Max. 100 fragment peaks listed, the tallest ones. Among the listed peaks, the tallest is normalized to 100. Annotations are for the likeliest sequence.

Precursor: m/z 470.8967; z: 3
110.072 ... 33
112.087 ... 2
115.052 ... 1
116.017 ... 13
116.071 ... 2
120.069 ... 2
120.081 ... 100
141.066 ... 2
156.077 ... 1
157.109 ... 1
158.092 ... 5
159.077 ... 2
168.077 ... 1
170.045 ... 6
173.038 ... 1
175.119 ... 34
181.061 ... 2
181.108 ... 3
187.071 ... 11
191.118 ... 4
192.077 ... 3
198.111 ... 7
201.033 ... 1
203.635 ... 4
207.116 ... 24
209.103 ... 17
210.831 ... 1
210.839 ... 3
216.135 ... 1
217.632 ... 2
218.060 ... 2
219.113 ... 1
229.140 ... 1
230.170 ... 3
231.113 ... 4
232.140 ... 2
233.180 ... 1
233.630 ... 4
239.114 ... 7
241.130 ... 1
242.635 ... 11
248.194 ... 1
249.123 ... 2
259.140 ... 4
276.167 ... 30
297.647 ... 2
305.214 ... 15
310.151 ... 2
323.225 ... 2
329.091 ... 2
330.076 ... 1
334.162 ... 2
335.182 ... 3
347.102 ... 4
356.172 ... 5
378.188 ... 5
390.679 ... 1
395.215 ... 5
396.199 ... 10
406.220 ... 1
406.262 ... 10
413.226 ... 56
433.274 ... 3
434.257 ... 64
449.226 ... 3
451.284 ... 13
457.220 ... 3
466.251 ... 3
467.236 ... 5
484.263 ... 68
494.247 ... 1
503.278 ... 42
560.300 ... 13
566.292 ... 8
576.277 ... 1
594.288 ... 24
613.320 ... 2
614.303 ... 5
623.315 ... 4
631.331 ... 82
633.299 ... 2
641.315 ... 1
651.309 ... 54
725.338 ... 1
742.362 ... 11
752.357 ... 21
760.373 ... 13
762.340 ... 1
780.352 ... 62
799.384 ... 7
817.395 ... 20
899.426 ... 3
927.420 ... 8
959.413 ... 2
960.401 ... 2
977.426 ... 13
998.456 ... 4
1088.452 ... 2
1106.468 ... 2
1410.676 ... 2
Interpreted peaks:
175.119: y1
276.167: y2
413.226: y3
207.116: y3^2+
484.263: y4
242.635: y4^2+
631.331: y5
760.373: y6
817.395: y7
977.426: y8
434.257: b1
594.288: b2
651.309: b3
780.352: b4
927.420: b5
998.456: b6
157.109: y1-18
158.092: y1-17
259.140: y2-17
395.215: y3-18
396.199: y3-17
198.111: y3-18^2+
466.251: y4-18
467.236: y4-17
233.630: y4-18^2+
613.320: y5-18
614.303: y5-17
742.362: y6-18
799.384: y7-18
959.413: y8-18
960.401: y8-17
576.277: b2-18
633.299: b3-18
762.340: b4-18
406.262: a1
566.292: a2
623.315: a3
752.357: a4
899.426: a5
1410.676: p
159.077: internal GE-28
181.108: internal AH-28
187.071: internal GE
191.118: internal FA-28
209.103: internal AH
218.060: internal C[Carbamidomethyl]G
219.113: internal FA
239.114: internal HT
310.151: internal AHT
329.091: internal C[Carbamidomethyl]GE-18
347.102: internal C[Carbamidomethyl]GE
356.172: internal FAH
457.220: internal FAHT
110.072: Imm-H
112.087: Imm-R-17
120.081: Imm-F
305.214: tag ion
Top hit: [TMTpro]-EC[Carbamidomethyl]GEFAHTR, very strong, 99%
Mods: a TMTpro tag on the N-terminus and carbamidomethylation on C2
Molecular formula: C53[13C]7H92N16[15N]2O19S
Monoisotopic mass: 1409.6682 Da
Explained intensity: 85%
Cleavages seen: 8 of 8
Protein: Small ribosomal subunit protein uS2m (MRPS2, A0A9F2QZU0)
Precursor neutral mass: 1409.668 Da
Order taken from the database: none

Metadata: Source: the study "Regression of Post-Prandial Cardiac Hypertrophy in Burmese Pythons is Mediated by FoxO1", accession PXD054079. organism=Python bivittatus. Sample details: material: heart ventricle tissue; mixed: pooled feeding timepoints (TMT multiplex). The peptides come from proteins digested with trypsin. Tandem mass spectra were obtained on Q Exactive HF-X. Fragment peaks have been charge-reduced to 1+ wherever their charge could be determined.